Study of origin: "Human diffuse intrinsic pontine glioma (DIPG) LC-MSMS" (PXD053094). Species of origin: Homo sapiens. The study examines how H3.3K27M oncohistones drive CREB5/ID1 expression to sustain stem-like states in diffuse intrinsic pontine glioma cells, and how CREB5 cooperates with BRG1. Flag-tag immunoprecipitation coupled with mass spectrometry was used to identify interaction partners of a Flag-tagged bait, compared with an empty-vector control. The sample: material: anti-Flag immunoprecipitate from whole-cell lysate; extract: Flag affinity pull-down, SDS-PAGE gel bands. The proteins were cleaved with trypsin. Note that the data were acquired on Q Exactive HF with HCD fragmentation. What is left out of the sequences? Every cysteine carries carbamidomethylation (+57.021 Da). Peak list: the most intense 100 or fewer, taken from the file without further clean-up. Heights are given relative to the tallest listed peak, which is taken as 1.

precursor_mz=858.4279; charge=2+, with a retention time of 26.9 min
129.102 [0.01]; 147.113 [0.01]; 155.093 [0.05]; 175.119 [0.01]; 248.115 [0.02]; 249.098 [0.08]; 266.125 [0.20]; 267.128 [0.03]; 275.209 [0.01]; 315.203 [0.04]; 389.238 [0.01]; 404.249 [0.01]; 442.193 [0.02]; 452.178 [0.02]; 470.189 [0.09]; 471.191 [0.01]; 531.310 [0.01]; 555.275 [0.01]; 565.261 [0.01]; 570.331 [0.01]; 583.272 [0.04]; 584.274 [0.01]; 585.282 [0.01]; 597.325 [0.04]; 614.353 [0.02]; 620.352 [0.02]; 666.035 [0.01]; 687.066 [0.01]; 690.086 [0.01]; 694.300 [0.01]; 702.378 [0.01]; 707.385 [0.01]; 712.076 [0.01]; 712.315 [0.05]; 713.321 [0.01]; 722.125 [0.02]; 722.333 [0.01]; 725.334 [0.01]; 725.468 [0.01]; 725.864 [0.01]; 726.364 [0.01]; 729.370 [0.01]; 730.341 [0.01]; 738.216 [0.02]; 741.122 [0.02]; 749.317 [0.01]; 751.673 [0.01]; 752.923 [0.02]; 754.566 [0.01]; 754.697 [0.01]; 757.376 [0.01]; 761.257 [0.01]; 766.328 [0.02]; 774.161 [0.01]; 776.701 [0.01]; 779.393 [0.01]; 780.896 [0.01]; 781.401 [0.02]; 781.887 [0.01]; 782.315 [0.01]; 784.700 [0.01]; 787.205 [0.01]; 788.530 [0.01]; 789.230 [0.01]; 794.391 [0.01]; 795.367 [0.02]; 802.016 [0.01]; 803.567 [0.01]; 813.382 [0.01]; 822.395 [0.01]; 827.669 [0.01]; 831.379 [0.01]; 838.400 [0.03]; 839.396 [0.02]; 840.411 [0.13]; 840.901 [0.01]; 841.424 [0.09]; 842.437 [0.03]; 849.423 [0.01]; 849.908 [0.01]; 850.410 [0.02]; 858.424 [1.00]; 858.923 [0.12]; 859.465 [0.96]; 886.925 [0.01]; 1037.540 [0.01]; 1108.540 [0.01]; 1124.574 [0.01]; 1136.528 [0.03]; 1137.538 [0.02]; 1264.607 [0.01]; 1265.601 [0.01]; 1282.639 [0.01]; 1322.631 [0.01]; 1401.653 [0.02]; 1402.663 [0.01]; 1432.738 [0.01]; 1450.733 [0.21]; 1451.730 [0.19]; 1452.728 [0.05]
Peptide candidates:
1. HQPASASSTAASPAHPAK [confident, 99%]
Molecular formula: C72H114N24O25
Error: +1.5 ppm
Matched intensity: 48%
Species: Homo sapiens
Precursor neutral mass: 1714.841 Da
Order not shown by the fragments: H1-Q2, P3-A4, S5-A6, S8-A11, P13-H15, P16-A17
Peaks accounted for:
147.11	y1
315.20	y3
620.35	y6
707.39	y7
1037.54	y11
1124.57	y12
1282.64	y14
1450.73	y16
725.86	y16^2+
266.13	b2
1401.65	b15
129.10	y1-18
780.90	y17-18^2+
248.12	b2-18
249.10	b2-17
749.32	b8-17
849.42	prec-18^2+
849.91	prec-17^2+
858.42	prec^2+
267.13	b2 isotope
726.36	y16^2+ isotope
850.41	prec-17^2+ isotope
858.92	prec^2+ isotope
1402.66	b15 isotope
1451.73	y16 isotope
1452.73	y16 2nd isotope